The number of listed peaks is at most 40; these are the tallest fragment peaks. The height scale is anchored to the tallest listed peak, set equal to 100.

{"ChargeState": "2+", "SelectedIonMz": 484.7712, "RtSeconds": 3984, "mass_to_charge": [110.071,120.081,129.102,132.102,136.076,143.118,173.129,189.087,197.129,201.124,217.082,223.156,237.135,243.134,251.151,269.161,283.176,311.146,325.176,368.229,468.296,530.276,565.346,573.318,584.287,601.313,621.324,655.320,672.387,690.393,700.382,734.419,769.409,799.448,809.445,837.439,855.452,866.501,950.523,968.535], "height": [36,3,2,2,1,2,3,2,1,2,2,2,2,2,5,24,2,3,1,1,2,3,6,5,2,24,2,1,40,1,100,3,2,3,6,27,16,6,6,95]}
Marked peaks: 110.07 = imm. H; 132.10 = y1; 237.14 = int VH; 243.13 = int EL; 251.15 = y2-H2O; 269.16 = y2; 368.23 = y3; 530.28 = b4; 573.32 = a5; 584.29 = b5-NH3; 601.31 = b5; 672.39 = a6; 700.38 = b6; 809.45 = a7; 837.44 = b7; 968.54 = parent
Best match: RELMAVHL - 98%
Chemical formula: C42H73N13O11S; Monoisotopic mass: 967.5273 Da; Precursor error: +0.5 ppm; Share of listed intensity explained: 83%; Measured neutral mass: 967.528 Da; Residues the ladder does not order: R1-M4

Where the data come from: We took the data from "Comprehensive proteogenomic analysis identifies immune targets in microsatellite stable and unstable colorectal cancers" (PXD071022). Sample origin: Homo sapiens. Experimental condition: material: primary tumor tissue (colon); clinical group: colorectal adenocarcinoma; extract: HLA class I peptides (W6/32 immunoprecipitation). Data were acquired on peptides that had not been treated with a protease. Analysis was carried out on Orbitrap Ascend.